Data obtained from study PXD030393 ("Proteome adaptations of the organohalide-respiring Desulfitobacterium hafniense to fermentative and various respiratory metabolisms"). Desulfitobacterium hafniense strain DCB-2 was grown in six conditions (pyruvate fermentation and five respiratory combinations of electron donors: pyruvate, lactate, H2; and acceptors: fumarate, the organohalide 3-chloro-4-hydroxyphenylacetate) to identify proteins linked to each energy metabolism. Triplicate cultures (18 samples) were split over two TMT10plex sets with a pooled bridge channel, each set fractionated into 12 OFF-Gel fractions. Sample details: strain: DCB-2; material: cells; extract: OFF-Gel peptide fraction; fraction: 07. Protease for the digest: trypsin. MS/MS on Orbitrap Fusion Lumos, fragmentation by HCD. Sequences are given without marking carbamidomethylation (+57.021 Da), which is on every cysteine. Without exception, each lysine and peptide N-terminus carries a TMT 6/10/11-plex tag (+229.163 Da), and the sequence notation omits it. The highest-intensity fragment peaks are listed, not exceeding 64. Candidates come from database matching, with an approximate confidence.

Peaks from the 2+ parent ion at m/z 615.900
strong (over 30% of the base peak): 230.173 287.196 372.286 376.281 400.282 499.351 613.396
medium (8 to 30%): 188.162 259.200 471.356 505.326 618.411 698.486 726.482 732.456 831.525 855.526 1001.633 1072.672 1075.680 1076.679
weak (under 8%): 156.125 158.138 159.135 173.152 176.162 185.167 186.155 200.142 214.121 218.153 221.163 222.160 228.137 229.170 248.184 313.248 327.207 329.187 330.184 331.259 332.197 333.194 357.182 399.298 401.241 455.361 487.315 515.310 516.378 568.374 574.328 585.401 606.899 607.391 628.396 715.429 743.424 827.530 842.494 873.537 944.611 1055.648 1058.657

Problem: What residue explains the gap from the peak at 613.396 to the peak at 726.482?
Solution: The gap comes to 113.086. The residue that fits is leucine or isoleucine (L/I), residue mass 113.084.

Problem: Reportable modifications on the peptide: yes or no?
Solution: No, none to report.

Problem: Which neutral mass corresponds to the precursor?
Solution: The m/z less the proton mass (1.00728), all multiplied by 2, is 1229.785 Da.

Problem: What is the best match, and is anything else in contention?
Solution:
1. GIVNLEK (99%)

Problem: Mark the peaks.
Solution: internal NL-CO 200.142; internal VN 214.121; internal NL 228.137; cleaved tag 230.173; a1+ 259.200; b1+ 287.196; internal IVN 327.207; internal NLE 357.182; a2+ 372.286; y1+ 376.281; b2+ 400.282; a3+ 471.356; y2-H2O+ 487.315; b3+ 499.351; y2+ 505.326; a4+ 585.401; precursor-H2O++ 606.899; precursor-NH3++ 607.391; b4+ 613.396; y3+ 618.411; a5+ 698.486; y4-NH3+ 715.429; b5+ 726.482; y4+ 732.456; a6+ 827.530; y5+ 831.525; b6+ 855.526; y6+ 944.611

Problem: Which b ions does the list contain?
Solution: b1, b2, b3, b4, b5 and b6.

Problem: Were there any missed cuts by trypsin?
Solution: None were missed.